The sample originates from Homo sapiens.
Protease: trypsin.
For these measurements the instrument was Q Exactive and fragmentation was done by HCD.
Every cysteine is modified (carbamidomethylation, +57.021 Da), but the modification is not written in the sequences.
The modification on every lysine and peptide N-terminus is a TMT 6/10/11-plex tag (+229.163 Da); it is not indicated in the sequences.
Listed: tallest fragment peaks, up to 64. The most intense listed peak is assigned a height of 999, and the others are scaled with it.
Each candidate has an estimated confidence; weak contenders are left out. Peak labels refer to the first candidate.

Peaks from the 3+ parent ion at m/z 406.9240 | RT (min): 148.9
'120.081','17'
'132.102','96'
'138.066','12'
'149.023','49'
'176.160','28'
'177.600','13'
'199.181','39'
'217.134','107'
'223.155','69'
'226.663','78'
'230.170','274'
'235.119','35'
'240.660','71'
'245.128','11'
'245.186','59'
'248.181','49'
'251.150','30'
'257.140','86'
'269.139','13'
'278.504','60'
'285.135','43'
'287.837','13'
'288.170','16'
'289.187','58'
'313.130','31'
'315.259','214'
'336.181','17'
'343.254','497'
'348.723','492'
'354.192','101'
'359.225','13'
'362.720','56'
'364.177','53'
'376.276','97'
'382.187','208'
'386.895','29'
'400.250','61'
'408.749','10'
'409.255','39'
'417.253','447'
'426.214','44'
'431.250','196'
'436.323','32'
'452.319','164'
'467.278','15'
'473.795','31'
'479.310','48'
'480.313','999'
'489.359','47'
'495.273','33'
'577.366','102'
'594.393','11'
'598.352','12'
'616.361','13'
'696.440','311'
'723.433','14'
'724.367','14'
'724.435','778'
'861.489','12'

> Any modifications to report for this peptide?
No, nothing to report.

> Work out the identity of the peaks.
132.102 is y1 +I; 245.186 is y2 +L; 343.254 is b1 +I; 480.313 is b2 +H; 240.660 is b2(2+); 577.366 is b3 +P; 289.187 is b3(2+); 724.435 is b4 +F; 362.720 is b4(2+); 861.489 is b5 +H; 431.250 is b5(2+); 315.259 is a1; 452.319 is a2; 696.440 is a4; 217.134 is internal-PF-CO; 223.155 is internal-HI-CO; 235.119 is internal-HP; 245.128 is internal-PF; 251.150 is internal-HI; 257.140 is internal-FH-CO; 285.135 is internal-FH; 382.187 is internal-HPF; 495.273 is internal-PFHI; 120.081 is imm. F; 230.170 is intact tag

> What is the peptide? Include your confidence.
IHPFHILI
Probability: 0.99